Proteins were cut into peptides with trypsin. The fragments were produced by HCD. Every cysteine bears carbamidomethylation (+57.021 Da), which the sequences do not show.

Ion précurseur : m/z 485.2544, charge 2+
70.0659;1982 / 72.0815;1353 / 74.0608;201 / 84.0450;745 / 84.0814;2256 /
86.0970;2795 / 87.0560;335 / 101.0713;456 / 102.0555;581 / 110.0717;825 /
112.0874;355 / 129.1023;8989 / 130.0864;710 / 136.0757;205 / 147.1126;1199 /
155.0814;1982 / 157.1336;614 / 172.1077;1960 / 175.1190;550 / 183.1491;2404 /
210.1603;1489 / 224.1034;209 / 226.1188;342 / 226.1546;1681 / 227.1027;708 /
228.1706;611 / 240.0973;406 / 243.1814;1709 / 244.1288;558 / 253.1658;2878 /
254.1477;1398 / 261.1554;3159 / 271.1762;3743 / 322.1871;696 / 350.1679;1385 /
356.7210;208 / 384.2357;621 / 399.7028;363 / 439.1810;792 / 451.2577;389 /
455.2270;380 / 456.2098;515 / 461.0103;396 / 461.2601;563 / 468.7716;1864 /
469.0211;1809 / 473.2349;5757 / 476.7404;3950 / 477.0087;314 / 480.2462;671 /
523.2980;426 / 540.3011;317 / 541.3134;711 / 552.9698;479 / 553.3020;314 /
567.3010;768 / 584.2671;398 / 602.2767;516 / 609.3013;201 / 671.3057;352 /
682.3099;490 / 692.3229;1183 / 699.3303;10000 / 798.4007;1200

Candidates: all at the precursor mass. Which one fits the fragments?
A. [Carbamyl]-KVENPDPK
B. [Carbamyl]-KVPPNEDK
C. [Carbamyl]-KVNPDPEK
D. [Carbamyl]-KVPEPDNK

D, namely [Carbamyl]-KVPEPDNK. b and y ions matched: 7 for A, 8 for B, 7 for C and 10 for D.

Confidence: 99%
Identified fragments: 147.1126 (y1) | 261.1554 (y2) | 473.2349 (y4) | 602.2767 (y5) | 699.3303 (y6) | 350.1679 (y6^2+) | 798.4007 (y7) | 399.7028 (y7^2+) | 172.1077 (b1) | 271.1762 (b2) | 129.1023 (y1-H2O) | 130.0864 (y1-NH3) | 244.1288 (y2-NH3) | 455.2270 (y4-H2O) | 456.2098 (y4-NH3) | 584.2671 (y5-H2O) | 682.3099 (y6-NH3) | 253.1658 (b2-H2O) | 254.1477 (b2-NH3) | 480.2462 (b4-NH3) | 692.3229 (b6-NH3) | 243.1814 (a2) | 476.7404 (prec-NH3^2+) | 227.1027 (int. PE) | 439.1810 (int. PEPD) | 70.0659 (Imm-P) | 72.0815 (Imm-V) | 84.0450 (Imm-E-H2O) | 84.0814 (Imm-K-NH3) | 87.0560 (Imm-N) | 102.0555 (Imm-E)